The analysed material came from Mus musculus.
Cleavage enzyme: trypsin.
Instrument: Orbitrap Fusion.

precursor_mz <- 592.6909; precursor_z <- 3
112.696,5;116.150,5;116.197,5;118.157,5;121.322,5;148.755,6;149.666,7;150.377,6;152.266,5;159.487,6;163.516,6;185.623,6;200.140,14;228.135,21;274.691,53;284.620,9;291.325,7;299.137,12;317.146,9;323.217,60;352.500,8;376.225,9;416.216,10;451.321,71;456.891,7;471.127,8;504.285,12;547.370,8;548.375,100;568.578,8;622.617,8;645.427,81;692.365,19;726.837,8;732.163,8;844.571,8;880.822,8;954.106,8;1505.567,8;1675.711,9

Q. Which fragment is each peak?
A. [(451.321, "y1"), (548.375, "y2"), (274.691, "y2++"), (645.427, "y3"), (323.217, "y3++"), (317.146, "b3"), (416.216, "b4"), (692.365, "b6"), (299.137, "b3-H2O"), (200.140, "int. QV-CO"), (228.135, "int. QV"), (376.225, "int. VYL"), (504.285, "int. QVYL")]

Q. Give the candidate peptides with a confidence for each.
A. TSQVYLIVQVPPK[+304.2071]
Posterior probability: 99%

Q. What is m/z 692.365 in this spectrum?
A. The ion b6 accounts for m/z 692.365: the first 6 residues (TSQVYL), charge 1+.